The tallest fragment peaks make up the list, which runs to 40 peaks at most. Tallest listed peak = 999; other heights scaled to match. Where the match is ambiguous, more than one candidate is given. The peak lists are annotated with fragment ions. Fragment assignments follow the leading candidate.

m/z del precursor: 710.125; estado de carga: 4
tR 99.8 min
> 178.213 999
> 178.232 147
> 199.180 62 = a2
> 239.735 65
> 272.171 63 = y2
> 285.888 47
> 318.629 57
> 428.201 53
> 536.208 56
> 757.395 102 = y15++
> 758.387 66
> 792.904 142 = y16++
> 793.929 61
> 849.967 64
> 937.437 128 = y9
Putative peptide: LIEEK(+114.04)GAVDALAAALAHISGASSFEPR
Match confidence: 60%
Lower-ranked matches: none of these 40%
Observed mass: 2836.471 Da

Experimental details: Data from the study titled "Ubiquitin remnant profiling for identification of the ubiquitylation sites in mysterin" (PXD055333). The sample is from Homo sapiens. Sample details: strain: HEK293T; material: cells; genotype: mysterin RING finger and ATPase mutant (H4014N/K2426A/K2775A) overexpression; extract: K-ε-GG ubiquitin remnant peptide enrichment. Peptides were produced with trypsin as the protease. Fragmentation: HCD; instrument: Orbitrap Fusion Lumos.